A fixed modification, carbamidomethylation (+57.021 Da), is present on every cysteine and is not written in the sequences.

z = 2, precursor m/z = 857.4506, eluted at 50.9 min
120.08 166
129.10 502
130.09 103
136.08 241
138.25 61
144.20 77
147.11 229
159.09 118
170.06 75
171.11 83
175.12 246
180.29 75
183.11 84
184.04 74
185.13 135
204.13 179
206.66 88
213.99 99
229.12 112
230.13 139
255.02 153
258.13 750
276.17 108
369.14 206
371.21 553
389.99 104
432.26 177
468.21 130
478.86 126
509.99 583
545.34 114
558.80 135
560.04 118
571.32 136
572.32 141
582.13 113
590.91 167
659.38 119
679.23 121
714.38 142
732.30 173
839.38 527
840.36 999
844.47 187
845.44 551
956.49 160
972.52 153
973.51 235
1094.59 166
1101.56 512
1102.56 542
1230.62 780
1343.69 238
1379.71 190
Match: WALLQEQGQ[Deamidated]NLGVTR - 70%; WALLQ[Deamidated]EQGQNLGVTR - 10%; WALLQEQ[Deamidated]GQNLGVTR - 10%; WALLQEQGQN[Deamidated]LGVTR - 5%
From protein: Keratin, type II cytoskeletal 79 (KRT79, Q5XKE5); Position in protein: 174-188
What each peak is, assuming the first: 175.12 (y1), 276.17 (y2), 432.26 (y4), 545.34 (y5), 659.38 (y6), 845.44 (y8), 973.51 (y9), 1102.56 (y10), 1230.62 (y11), 1343.69 (y12), 258.13 (b2), 371.21 (b3), 956.49 (y9-NH3), 230.13 (a2), 159.09 (immonium W)

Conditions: This one is from Homo sapiens. The digest was prepared with trypsin. Fragmentation technique: HCD.